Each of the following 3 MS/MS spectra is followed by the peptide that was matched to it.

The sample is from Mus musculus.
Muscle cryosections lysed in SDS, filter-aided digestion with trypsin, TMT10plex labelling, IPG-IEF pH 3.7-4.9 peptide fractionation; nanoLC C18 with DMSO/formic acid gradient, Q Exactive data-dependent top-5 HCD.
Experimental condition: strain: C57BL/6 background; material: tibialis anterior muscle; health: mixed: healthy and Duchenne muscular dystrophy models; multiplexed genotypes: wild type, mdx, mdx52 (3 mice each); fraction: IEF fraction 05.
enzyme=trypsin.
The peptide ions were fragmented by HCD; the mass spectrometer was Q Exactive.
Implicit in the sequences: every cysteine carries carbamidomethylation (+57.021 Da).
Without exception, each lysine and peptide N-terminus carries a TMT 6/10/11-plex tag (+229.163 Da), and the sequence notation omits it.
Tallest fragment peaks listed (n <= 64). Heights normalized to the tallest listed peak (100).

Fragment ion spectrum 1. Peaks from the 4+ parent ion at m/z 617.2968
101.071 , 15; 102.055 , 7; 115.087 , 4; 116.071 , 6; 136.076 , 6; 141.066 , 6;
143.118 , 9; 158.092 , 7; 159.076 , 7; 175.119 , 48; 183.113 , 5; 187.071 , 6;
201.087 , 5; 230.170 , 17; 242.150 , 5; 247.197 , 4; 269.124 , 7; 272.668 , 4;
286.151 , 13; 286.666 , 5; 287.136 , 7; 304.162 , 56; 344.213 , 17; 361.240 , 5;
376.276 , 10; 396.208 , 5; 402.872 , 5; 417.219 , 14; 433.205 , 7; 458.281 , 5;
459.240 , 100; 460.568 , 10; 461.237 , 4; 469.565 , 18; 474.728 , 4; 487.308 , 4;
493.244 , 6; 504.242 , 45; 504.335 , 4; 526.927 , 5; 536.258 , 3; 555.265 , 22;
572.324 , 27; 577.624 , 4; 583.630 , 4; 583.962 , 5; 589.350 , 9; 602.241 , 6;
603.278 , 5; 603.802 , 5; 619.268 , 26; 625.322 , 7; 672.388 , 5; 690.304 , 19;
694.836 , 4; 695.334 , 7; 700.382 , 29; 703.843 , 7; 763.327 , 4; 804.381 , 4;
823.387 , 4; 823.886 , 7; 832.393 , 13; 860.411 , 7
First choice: NDLQLQVQAEAEGLADAEER and a calcium ion in place of two protons (+37.947 Da), position not fixed by the fragments
Assignment confidence: 90%
From protein: Myosin-2 (Myh2, G3UW82); Taxon: Mus musculus
Interpreted peaks: imm Q 101.071, imm E 102.055, y1-NH3 158.092, int EG-CO 159.076, y1 175.119, int EG 187.071, int AE 201.087, whole tag 230.170, int LQ 242.150, y2-H2O 286.151, y2-NH3 287.136, y2 304.162, b1 344.213, y3 433.205, b2 459.240, y4 504.242, b3 572.324, y5-NH3 602.241, y5 619.268, a4 672.388, y6 690.304, b4 700.382, y14^2 763.327, y8 860.411

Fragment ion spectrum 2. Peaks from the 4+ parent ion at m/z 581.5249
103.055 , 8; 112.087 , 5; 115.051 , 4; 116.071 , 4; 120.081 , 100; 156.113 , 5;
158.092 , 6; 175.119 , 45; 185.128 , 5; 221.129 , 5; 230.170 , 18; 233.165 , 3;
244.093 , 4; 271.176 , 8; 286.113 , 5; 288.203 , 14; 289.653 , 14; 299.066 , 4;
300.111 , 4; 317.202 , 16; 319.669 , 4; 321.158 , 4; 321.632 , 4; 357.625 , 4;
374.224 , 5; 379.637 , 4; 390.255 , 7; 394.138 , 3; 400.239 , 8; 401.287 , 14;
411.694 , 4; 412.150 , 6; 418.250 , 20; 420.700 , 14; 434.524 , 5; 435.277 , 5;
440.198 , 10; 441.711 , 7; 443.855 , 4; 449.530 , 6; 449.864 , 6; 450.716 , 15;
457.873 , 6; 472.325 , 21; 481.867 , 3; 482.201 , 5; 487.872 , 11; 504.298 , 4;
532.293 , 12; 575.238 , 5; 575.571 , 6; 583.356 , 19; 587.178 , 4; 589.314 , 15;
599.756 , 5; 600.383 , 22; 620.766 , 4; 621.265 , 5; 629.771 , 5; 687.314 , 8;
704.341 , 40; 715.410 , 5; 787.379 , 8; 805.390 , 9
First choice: STNGDTFLGGEDFDQALLR plus a calcium ion in place of two protons (+37.947 Da), site not determined
Assignment confidence: 90%
From protein: Stress-70 protein, mitochondrial (Hspa9, P38647); Taxon: Mus musculus
Interpreted peaks: imm R-NH3 112.087, int GG 115.051, imm F 120.081, y1-NH3 158.092, y1 175.119, int AL 185.128, whole tag 230.170, int GGE 244.093, y2-NH3 271.176, y2 288.203, b1 317.202, a2 390.255, b2-H2O 400.239, y3 401.287, b2 418.250, y7-H2O^2 441.711, y7^2 450.716, y4 472.325, a3 504.298, b3 532.293, y5-NH3 583.356, b4 589.314, y5 600.383, y11-H2O^2 620.766, y11-NH3^2 621.265, y11^2 629.771, b5-NH3 687.314, b5 704.341, b6-H2O 787.379, b6 805.390

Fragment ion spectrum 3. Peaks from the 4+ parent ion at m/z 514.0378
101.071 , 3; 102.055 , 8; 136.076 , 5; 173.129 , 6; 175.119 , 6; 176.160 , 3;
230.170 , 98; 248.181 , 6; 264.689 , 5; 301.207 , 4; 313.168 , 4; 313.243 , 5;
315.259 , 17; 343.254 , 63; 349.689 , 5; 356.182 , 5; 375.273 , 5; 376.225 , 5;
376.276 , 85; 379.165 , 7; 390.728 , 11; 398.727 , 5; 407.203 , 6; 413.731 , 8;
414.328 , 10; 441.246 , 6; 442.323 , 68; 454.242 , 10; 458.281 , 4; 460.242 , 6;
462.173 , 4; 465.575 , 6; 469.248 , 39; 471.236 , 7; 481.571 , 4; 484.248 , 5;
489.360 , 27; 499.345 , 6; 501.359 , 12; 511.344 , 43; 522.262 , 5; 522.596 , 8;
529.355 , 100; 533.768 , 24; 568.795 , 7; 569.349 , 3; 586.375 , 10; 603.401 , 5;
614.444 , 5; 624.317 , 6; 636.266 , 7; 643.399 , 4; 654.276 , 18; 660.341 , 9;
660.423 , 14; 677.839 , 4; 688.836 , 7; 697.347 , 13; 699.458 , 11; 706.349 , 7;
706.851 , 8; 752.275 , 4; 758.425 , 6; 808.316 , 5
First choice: LVSIGAEEIVDGNLK and a calcium ion in place of two protons (+37.947 Da), position not fixed by the fragments
Assignment confidence: 90%
From protein: Alpha-actinin-3 (Actn3, O88990); Taxon: Mus musculus
Interpreted peaks: imm E 102.055, whole tag 230.170, a1 315.259, b1 343.254, y1 376.276, a2 414.328, b2 442.323, y2 489.360, a3 501.359, b3-H2O 511.344, b3 529.355, y3-NH3 586.375, y3 603.401, y4-NH3 643.399, y4 660.423, y10^2 677.839, y11-H2O^2 697.347, b5 699.458, y11^2 706.349, y11^2 isotope 706.851, y5-NH3 758.425